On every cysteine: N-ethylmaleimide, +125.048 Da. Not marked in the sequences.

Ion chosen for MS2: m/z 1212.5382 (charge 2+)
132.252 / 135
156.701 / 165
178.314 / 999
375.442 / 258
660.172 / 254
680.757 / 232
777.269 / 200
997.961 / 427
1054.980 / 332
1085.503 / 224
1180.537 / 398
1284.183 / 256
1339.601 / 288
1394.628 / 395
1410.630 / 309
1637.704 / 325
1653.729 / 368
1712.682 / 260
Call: WENPLMGWASSGDYM[Oxidation]QGTHLK
Est. probability: 90%
Mass error: -2.3 ppm | Explained intensity: 40% | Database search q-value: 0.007 | Measured neutral mass: 2423.062 Da | Stretches of unproven order: W1-E2, P4-M6, G7-W8, S10-K21
Peak labels:
997.961,y18²⁺
1054.980,y19²⁺
1085.503,b9
1180.537,precursor-CH4SO²⁺
1339.601,y12
1410.630,y13
1653.729,y15

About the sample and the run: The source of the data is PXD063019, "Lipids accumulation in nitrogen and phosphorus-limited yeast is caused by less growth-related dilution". Species listed for the study: Yarrowia lipolytica and Rhodotorula toruloides. The sample: strain: IFO0880; material: cells; method: label-free data-dependent acquisition, Orbitrap Fusion Lumos. The digesting enzyme was trypsin. The spectra were recorded with HCD fragmentation.